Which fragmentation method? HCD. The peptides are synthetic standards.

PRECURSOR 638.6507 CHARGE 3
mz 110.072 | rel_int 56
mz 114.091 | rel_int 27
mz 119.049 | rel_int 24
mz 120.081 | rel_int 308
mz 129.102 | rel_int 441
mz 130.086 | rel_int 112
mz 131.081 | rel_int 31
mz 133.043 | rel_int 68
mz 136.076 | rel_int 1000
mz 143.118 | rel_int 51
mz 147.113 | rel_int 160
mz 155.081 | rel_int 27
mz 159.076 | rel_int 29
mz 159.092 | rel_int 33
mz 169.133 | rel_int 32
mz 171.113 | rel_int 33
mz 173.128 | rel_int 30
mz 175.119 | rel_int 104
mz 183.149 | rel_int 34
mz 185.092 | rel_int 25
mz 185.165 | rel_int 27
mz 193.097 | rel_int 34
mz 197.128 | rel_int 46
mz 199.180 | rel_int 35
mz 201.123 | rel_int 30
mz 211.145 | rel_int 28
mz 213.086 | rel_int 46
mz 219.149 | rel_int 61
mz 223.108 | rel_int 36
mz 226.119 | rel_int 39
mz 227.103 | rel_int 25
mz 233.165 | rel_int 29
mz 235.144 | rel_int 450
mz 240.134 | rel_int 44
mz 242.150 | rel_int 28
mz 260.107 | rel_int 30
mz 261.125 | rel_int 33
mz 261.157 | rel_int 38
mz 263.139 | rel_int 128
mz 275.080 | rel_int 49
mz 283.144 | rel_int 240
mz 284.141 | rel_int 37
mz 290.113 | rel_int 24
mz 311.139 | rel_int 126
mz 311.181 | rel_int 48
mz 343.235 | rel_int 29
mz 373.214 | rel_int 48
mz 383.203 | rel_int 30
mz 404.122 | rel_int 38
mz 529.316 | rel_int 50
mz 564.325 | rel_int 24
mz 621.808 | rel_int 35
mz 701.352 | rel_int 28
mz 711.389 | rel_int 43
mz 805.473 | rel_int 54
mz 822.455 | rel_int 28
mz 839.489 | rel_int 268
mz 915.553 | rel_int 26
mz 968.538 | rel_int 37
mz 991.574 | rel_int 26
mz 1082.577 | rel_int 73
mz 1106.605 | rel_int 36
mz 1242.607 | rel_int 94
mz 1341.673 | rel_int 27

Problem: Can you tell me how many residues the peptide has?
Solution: A total of 15 residues.

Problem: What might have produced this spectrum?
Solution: YVYFVC[+57.0215]NEPGRPWVK 0.99

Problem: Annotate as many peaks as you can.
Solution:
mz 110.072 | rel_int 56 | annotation ?
mz 114.091 | rel_int 27 | annotation ?
mz 119.049 | rel_int 24 | annotation ?
mz 120.081 | rel_int 308 | annotation Imm-F
mz 129.102 | rel_int 441 | annotation y1-H2O
mz 130.086 | rel_int 112 | annotation y1-NH3
mz 131.081 | rel_int 31 | annotation ?
mz 133.043 | rel_int 68 | annotation Imm-C(cam)
mz 136.076 | rel_int 1000 | annotation Imm-Y
mz 143.118 | rel_int 51 | annotation ?
mz 147.113 | rel_int 160 | annotation y1
mz 155.081 | rel_int 27 | annotation internal-PG
mz 159.076 | rel_int 29 | annotation ?
mz 159.092 | rel_int 33 | annotation Imm-W
mz 169.133 | rel_int 32 | annotation ?
mz 171.113 | rel_int 33 | annotation ?
mz 173.128 | rel_int 30 | annotation ?
mz 175.119 | rel_int 104 | annotation ?
mz 183.149 | rel_int 34 | annotation ?
mz 185.092 | rel_int 25 | annotation ?
mz 185.165 | rel_int 27 | annotation ?
mz 193.097 | rel_int 34 | annotation ?
mz 197.128 | rel_int 46 | annotation ?
mz 199.180 | rel_int 35 | annotation ?
mz 201.123 | rel_int 30 | annotation ?
mz 211.145 | rel_int 28 | annotation ?
mz 213.086 | rel_int 46 | annotation ?
mz 219.149 | rel_int 61 | annotation ?
mz 223.108 | rel_int 36 | annotation ?
mz 226.119 | rel_int 39 | annotation ?
mz 227.103 | rel_int 25 | annotation internal-EP
mz 233.165 | rel_int 29 | annotation ?
mz 235.144 | rel_int 450 | annotation a2
mz 240.134 | rel_int 44 | annotation ?
mz 242.150 | rel_int 28 | annotation ?
mz 260.107 | rel_int 30 | annotation internal-VC[+57.0215]
mz 261.125 | rel_int 33 | annotation ?
mz 261.157 | rel_int 38 | annotation ?
mz 263.139 | rel_int 128 | annotation b2
mz 275.080 | rel_int 49 | annotation internal-C[+57.0215]N
mz 283.144 | rel_int 240 | annotation internal-YF-CO
mz 284.141 | rel_int 37 | annotation internal-PW
mz 290.113 | rel_int 24 | annotation ?
mz 311.139 | rel_int 126 | annotation internal-YF
mz 311.181 | rel_int 48 | annotation internal-PGR
mz 343.235 | rel_int 29 | annotation ?
mz 373.214 | rel_int 48 | annotation ?
mz 383.203 | rel_int 30 | annotation ?
mz 404.122 | rel_int 38 | annotation internal-C[+57.0215]NE
mz 529.316 | rel_int 50 | annotation y4
mz 564.325 | rel_int 24 | annotation ?
mz 621.808 | rel_int 35 | annotation y10 2+
mz 701.352 | rel_int 28 | annotation ?
mz 711.389 | rel_int 43 | annotation ?
mz 805.473 | rel_int 54 | annotation ?
mz 822.455 | rel_int 28 | annotation y7-NH3
mz 839.489 | rel_int 268 | annotation y7
mz 915.553 | rel_int 26 | annotation ?
mz 968.538 | rel_int 37 | annotation y8
mz 991.574 | rel_int 26 | annotation ?
mz 1082.577 | rel_int 73 | annotation y9
mz 1106.605 | rel_int 36 | annotation ?
mz 1242.607 | rel_int 94 | annotation y10
mz 1341.673 | rel_int 27 | annotation y11

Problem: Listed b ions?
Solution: b2.

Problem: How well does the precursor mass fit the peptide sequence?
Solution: The error is +0.4 ppm, given a calculated m/z of 638.6504.

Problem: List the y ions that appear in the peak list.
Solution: y1, y4, y7, y8, y9, y10 and y11.

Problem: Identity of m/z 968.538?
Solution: The ion y8 accounts for m/z 968.538: the last 8 residues (EPGRPWVK), charge 1+.